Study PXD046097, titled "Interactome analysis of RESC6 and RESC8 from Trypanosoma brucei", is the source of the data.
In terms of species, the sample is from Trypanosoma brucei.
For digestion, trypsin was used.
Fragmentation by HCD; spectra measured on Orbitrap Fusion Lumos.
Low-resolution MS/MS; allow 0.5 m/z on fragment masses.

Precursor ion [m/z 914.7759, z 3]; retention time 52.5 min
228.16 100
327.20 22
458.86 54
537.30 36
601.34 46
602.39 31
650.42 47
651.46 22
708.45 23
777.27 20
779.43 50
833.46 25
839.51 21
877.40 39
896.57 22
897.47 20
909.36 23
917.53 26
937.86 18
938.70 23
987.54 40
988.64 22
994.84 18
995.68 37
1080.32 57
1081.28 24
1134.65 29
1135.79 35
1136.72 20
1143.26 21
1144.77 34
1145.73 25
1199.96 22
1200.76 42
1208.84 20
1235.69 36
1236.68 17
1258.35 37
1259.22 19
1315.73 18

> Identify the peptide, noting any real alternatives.
* INVQEGINHDNC[Carbamidomethyl]LTFAHELGFTGR | 99%

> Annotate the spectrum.
228.16: b2, 327.20: b3, 458.86: y8^2, 537.30: y5, 650.42: y6, 651.46: y6 M+1, 779.43: y7, 877.40: y23^3, 937.86: y16^2, 987.54: y9, 988.64: y9 M+1, 994.84: y17^2, 1080.32: y19^2, 1134.65: y10, 1144.77: y20^2, 1208.84: y21^2, 1235.69: y11, 1236.68: y11 M+1, 1258.35: y22^2

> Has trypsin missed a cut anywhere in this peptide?
It has none.

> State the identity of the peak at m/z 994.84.
What appears at m/z 994.84 is y17^2, namely the last 17 residues (NHDNCLTFAHELGFTGR), charge 2+.